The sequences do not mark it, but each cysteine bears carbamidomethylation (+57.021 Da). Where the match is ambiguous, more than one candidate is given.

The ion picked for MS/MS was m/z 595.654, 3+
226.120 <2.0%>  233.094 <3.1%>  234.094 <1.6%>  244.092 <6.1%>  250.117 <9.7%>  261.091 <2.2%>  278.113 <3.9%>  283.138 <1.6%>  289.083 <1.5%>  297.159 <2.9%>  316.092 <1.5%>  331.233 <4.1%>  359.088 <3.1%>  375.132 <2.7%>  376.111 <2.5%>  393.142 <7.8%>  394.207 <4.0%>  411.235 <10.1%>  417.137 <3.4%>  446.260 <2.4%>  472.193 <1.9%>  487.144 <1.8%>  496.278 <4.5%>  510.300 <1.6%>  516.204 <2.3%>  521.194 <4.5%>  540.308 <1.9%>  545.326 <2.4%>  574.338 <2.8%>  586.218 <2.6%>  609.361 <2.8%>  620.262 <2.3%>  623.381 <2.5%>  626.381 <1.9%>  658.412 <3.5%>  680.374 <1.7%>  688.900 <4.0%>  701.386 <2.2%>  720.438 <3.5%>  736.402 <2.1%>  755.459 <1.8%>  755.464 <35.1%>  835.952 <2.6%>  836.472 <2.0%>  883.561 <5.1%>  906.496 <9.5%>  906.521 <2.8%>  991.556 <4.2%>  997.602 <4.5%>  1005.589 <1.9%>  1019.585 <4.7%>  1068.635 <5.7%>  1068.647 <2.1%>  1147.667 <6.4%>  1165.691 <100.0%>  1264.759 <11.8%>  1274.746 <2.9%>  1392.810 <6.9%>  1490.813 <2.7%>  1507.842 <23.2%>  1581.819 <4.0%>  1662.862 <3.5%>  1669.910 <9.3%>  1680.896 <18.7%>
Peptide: NYDQVPANKPIVDAIK (0.99)
Modifications: none
Chemical formula: C80H129N21O25
Monoisotopic mass: 1783.9468 Da
Cleavages seen: 13 of 15
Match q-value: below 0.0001
Peak labels: [(244.092, "internal DQ"), (250.117, "a2"), (278.113, "b2"), (283.138, "internal PAN"), (331.233, "y3"), (375.132, "b3-H2O"), (376.111, "b3-NH3"), (393.142, "b3"), (411.235, "internal PANK"), (446.260, "y4"), (496.278, "internal PIVDA"), (521.194, "b4"), (545.326, "y5"), (574.338, "y11-H2O++"), (609.361, "internal PIVDAI"), (620.262, "b5"), (658.412, "y6"), (755.464, "y7"), (835.952, "y15++"), (883.561, "y8"), (997.602, "y9"), (1068.635, "y10"), (1165.691, "y11"), (1264.759, "y12"), (1392.810, "y13"), (1490.813, "y14-NH3"), (1507.842, "y14")]

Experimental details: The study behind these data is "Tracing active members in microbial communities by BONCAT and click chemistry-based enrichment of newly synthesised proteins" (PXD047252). Species listed for the study: Saccharomyces cerevisiae and Escherichia coli str. K-12 substr. W3110. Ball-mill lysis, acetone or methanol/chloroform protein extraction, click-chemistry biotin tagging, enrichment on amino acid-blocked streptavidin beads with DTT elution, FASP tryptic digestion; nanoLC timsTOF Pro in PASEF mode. Sample details: extract: newly synthesised protein eluate (amino acid-blocked streptavidin beads). The proteins had been digested by trypsin. Note that the instrument was Bruker Daltonics timsTOF series.